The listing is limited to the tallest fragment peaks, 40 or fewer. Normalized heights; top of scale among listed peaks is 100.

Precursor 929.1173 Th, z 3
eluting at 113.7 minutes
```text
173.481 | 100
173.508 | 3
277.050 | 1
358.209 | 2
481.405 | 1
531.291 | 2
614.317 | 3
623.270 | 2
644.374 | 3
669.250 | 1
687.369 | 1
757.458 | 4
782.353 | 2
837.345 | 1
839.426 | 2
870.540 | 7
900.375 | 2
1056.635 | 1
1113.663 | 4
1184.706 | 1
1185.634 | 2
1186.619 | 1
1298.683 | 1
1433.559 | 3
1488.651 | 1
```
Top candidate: DC(cm)VGPEVEKAC(cm)ADPAAGSVILLENLR
ID confidence: 0.90
Modifications: carboxymethylation on C2 and carboxymethylation on C11
Monoisotopic mass: 2784.3310 Da
Error: -0.3 ppm
What each peak is:
b2+ 277.050
y4+ 531.291
y5+ 644.374
y6+ 757.458
y7+ 870.540
y9+ 1056.635
y10+ 1113.663
y11+ 1184.706
b13+ 1433.559

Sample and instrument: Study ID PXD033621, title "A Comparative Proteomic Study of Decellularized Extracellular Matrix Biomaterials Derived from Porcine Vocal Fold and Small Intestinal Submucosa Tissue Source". Sample source (organism): Sus scrofa. Recorded for this sample: material: vocal fold; treatment: native (not decellularized). Digestion of the proteins employed trypsin. Spectra were acquired on Orbitrap Fusion.